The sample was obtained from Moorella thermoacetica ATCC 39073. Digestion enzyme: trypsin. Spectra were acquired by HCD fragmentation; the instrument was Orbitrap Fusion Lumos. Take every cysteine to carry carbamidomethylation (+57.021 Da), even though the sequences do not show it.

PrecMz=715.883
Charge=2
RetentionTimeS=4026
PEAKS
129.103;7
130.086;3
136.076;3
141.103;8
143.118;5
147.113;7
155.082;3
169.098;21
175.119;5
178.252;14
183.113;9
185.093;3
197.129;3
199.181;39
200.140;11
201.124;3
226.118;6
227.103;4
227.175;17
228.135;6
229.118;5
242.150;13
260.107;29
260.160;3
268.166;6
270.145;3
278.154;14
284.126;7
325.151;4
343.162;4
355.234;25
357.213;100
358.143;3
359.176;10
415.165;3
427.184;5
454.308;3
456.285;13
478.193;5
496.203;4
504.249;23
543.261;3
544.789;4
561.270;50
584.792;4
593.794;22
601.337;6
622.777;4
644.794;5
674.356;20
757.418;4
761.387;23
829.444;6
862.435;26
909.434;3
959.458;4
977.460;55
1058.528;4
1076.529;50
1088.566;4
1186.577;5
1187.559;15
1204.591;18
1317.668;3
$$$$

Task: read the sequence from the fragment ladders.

Precursor m/z 715.883, charge 2+, neutral mass 1429.751 Da.

The y ions, taken from the C-terminus, build up from water plus a proton (19.018):
y1 147.113: +128.095 = K
y2 278.154: +131.041 = M
y4 504.249: +226.095 = possibly E + P (order not shown)
y5 561.270: +57.021 = G
y6 674.356: +113.086 = L/I
y7 761.387: +87.031 = S
y8 862.435: +101.048 = T
y9 977.460: +115.025 = D
y10 1076.529: +99.069 = V
y11 1204.591: +128.062 = Q
y12 1317.668: +113.077 = L/I
Taking the last y ion from MH+ leaves 113.09 = L/I

b ions: N-terminus first, starting mass one proton (1.007):
b2 227.175: +226.168 = perhaps L/I + L/I
b3 355.234: +128.059 = Q

Partial sequence: LLQVDTSLG(226.095 Da)MK. L stands for leucine or isoleucine, which have the same mass.

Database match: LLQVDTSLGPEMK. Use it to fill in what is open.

- PE: calculated 226.095, observed 226.095
Whole peptide: calculated 1429.749 Da, measured 1429.751.

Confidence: 99%
Assigned peaks: 147.113 = y1 | 278.154 = y2 | 504.249 = y4 | 561.270 = y5 | 674.356 = y6 | 761.387 = y7 | 862.435 = y8 | 977.460 = y9 | 1076.529 = y10 | 1204.591 = y11 | 1317.668 = y12 | 227.175 = b2 | 355.234 = b3 | 129.103 = y1-H2O | 130.086 = y1-NH3 | 543.261 = y5-H2O | 959.458 = y9-H2O | 1058.528 = y10-H2O | 1186.577 = y11-H2O | 1187.559 = y11-NH3 | 593.794 = y11-H2O 2+ | 199.181 = a2 | 155.082 = int GP | 183.113 = int SL-H2O | 200.140 = int QV-CO | 201.124 = int SL | 227.103 = int PE | 228.135 = int QV | 242.150 = int LQ | 268.166 = int LGP | 284.126 = int GPE | 343.162 = int QVD | 358.143 = int PEM | 415.165 = int GPEM